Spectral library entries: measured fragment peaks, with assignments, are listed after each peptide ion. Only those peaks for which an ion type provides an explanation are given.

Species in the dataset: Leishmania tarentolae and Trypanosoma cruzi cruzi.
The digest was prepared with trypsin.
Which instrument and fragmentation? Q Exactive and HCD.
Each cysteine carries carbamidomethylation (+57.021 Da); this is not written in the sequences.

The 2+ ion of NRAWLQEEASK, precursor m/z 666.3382
101.071 6 Q immonium
101.108 7 K immonium
102.055 23 E immonium
112.087 6 R-NH3 immonium
129.102 83 y1-H2O
130.086 44 y1-NH3
147.113 76 y1
216.134 21 y2-H2O
234.145 100 y2
241.082 7 internal EE-H2O
242.148 6 internal LQ
254.124 20 b2-NH3
259.092 8 internal EE
271.151 11 b2
305.182 43 y3
330.131 7 internal EEA
342.187 6 b3
416.212 7 y4-H2O
434.224 23 y4
449.731 7 b7++
500.274 6 a4
528.267 20 b4
563.267 14 y5
641.352 39 b5
657.331 16 prec-H2O++
657.830 24 prec-NH3++
769.410 36 b6
804.408 10 y7
898.449 33 b7
1027.497 60 b8
1061.521 14 y9
1098.535 44 b9
1185.564 20 b10
Reliability: 99%

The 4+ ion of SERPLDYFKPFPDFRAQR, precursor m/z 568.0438
158.092 5 y1-NH3
175.119 38 y1
183.149 8 internal PL-CO
189.087 5 a2
211.145 6 internal PL
217.082 6 b2
217.134 55 internal PF-CO
245.128 41 internal PF
276.171 15 internal FK
303.176 8 y2
326.171 8 internal PLD
339.196 62 y5++
345.189 5 a3
360.155 8 internal FPD
373.181 16 b3
374.217 12 y3
445.236 6 y7++
457.209 23 internal PFPD
503.273 8 internal FRAQ
583.320 9 b5
677.386 7 y5
698.347 100 b6
775.388 6 y6-NH3
792.412 4 y6
796.890 8 b13++
861.411 47 b7
872.440 11 y7-NH3
889.466 10 y7
980.486 28 a8
1008.479 57 b8
1136.571 30 b9
Reliability: 99%

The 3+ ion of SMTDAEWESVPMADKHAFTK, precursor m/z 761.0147
159.078 3 internal DA-CO
159.092 19 W immonium
187.071 4 internal DA
189.087 5 internal TD-CO
191.085 99 a2
199.071 7 internal TD-H2O
201.087 8 internal AE
201.106 6 internal PM-CO
217.082 25 internal TD
219.080 47 b2
229.101 3 internal PM
248.161 7 y2
302.117 3 b3-H2O
316.131 21 internal EW
320.128 10 b3
385.150 12 internal WES-H2O
387.165 4 internal AEW
395.228 6 y3
403.162 9 internal WES
415.162 6 internal PMAD
417.161 14 internal TDAE
435.155 4 b4
445.174 4 internal EWE
466.267 7 y4
488.184 5 b5-H2O
506.192 4 b5
543.260 4 internal PMADK
573.294 5 y10++
603.326 12 y5
617.228 6 b6-H2O
635.235 4 b6
731.419 14 y6
803.303 3 b7-H2O
846.456 6 y7
917.487 8 y8
932.352 3 b8-H2O
1048.526 7 y9
1127.569 7 y10-H2O
1145.578 100 y10
1244.650 5 y11
1331.682 13 y12
1460.719 6 y13
Reliability: 99%